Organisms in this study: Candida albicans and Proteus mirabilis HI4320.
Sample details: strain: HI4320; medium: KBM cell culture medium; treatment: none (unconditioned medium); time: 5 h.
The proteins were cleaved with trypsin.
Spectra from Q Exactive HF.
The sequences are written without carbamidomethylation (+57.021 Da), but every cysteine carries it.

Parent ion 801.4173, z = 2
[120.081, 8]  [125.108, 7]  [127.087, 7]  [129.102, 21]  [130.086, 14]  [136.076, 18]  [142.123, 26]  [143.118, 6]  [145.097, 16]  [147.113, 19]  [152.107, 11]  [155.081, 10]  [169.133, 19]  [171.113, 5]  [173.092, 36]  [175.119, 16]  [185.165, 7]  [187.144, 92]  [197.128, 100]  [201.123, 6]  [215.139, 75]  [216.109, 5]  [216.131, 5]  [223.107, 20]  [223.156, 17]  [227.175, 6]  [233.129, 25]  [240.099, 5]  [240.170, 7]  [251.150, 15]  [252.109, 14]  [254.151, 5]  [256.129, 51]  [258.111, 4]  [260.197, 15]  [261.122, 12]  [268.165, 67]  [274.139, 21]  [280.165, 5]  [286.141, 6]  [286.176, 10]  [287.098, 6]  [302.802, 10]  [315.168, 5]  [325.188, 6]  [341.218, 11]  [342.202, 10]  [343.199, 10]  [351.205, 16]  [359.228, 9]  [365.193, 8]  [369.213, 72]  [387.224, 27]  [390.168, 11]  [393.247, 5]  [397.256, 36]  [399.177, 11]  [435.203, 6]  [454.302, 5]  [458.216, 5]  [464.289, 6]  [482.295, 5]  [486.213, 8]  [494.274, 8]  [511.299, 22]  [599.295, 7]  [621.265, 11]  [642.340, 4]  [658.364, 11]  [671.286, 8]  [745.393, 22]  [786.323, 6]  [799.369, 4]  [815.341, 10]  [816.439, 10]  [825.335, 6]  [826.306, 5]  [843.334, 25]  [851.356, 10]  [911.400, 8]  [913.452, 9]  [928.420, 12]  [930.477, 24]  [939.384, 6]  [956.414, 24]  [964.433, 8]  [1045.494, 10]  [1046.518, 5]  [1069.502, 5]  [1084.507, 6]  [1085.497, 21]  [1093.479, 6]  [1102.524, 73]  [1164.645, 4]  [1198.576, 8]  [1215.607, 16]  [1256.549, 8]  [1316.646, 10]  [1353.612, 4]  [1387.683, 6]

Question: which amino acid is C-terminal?
K, lysine.

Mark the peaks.
147.113 y1 +K, 260.197 y2 +I, 397.256 y3 +H, 511.299 y4 +N, 658.364 y5 +F, 745.393 y6 +S, 816.439 y7 +A, 930.477 y8 +N, 1045.494 y9 +D, 1102.524 y10 +G, 1215.607 y11 +I, 1316.646 y12 +T, 1387.683 y13 +A, 215.139 b2 +LT, 286.176 b3 +A, 387.224 b4 +T, 129.102 y1-H2O, 130.086 y1-NH3, 494.274 y4-NH3, 913.452 y8-NH3, 1084.507 y10-H2O, 1085.497 y10-NH3, 1198.576 y11-NH3, 599.295 y11-H2O++, 197.128 b2-H2O, 268.165 b3-H2O, 369.213 b4-H2O, 482.295 b5-H2O, 187.144 a2, 359.228 a4, 143.118 int. IG-CO, 145.097 int. TA-CO, 155.081 int. TA-H2O, 171.113 int. IG, 173.092 int. TA, 223.156 int. HI-CO, 251.150 int. HI, 252.109 int. NH, 256.129 int. TAT-H2O, 274.139 int. TAT, 286.141 int. IGD, 287.098 int. GDN, 343.199 int. ATIG, 365.193 int. NHI, 399.177 int. FNH, 120.081 imm F

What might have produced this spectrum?
1. LTATIGDNASFNHIK, probability 0.99